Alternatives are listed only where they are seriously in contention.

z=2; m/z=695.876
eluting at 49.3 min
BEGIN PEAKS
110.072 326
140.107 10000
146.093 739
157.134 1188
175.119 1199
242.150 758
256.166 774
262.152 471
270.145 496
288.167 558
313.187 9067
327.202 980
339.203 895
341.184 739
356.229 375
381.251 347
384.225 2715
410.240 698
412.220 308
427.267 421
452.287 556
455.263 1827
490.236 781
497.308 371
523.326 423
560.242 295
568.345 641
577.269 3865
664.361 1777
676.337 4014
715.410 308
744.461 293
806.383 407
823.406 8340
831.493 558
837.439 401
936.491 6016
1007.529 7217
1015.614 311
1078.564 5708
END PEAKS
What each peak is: 175.119 [y1], 262.152 [y2], 490.236 [y4], 577.269 [y5], 676.337 [y6], 823.406 [y7], 936.491 [y8], 1007.529 [y9], 1078.564 [y10], 313.187 [b3], 384.225 [b4], 455.263 [b5], 568.345 [b6], 715.410 [b7], 560.242 [y5-NH3], 806.383 [y7-NH3], 356.229 [a4], 427.267 [a5], 242.150 [internal GK[Propionyl]], 256.166 [internal K[Propionyl]A], 327.202 [internal K[Propionyl]AA]
Possible identities:
1. AGK[Propionyl]AALFVSNNSR | 90%
Modified residues: propionylation on K3
Molecular formula: C60H99N19O19
Calculated mass: 1389.7365 Da
Share of listed intensity explained: 73%
Bonds covered: 9 of 12
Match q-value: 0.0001
Neutral mass: 1389.737 Da
Residues whose order the peaks leave open: A1-K3

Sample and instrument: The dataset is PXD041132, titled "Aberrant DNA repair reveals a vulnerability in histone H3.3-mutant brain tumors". Taxon: Homo sapiens. The study asks how pediatric glioma histone H3.3 mutations (K27M, G34R, G34V) affect histone modifications alongside aberrant DNA repair. U2OS cells expressing SNAP-tagged wild-type or mutant H3.3 were extracted, and histone bands were profiled for post-translational modifications by label-free LC-MS/MS, with solvent blanks included. Sample conditions: strain: U2OS; material: cells (histone gel bands from total extract). The proteins underwent trypsin digestion. The instrument in this experiment was Q Exactive HF; ions were fragmented by HCD.